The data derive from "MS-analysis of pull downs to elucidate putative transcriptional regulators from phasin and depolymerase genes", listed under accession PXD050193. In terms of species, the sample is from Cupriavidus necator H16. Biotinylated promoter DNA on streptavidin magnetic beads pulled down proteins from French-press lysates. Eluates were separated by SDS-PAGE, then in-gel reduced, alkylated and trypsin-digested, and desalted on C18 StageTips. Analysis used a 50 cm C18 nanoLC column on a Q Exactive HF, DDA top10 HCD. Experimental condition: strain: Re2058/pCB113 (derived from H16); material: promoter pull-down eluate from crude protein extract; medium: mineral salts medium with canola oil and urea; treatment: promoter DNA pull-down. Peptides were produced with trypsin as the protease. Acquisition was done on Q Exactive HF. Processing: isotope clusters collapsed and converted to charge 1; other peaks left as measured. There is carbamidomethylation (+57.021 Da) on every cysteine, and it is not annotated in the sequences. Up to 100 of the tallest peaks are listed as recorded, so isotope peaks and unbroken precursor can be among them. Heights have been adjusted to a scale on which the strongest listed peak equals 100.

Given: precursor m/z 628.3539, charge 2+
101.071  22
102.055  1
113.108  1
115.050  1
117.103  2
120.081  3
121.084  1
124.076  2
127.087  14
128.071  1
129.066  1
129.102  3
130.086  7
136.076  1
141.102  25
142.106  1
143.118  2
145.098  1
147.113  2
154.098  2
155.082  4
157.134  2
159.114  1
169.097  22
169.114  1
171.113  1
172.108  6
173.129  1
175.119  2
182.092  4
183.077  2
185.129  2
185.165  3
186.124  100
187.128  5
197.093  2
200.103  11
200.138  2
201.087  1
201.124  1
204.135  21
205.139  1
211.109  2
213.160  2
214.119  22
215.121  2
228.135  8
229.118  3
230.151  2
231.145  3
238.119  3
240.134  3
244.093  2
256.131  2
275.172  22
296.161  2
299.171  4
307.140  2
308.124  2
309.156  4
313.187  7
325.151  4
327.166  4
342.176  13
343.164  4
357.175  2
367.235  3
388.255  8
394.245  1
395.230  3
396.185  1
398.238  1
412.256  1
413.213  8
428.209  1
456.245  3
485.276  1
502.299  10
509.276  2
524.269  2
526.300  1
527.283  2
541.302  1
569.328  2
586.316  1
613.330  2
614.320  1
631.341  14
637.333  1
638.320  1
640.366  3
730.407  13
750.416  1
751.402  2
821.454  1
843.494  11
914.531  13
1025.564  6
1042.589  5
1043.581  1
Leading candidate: no reliable match
Precursor neutral mass: 1254.693 Da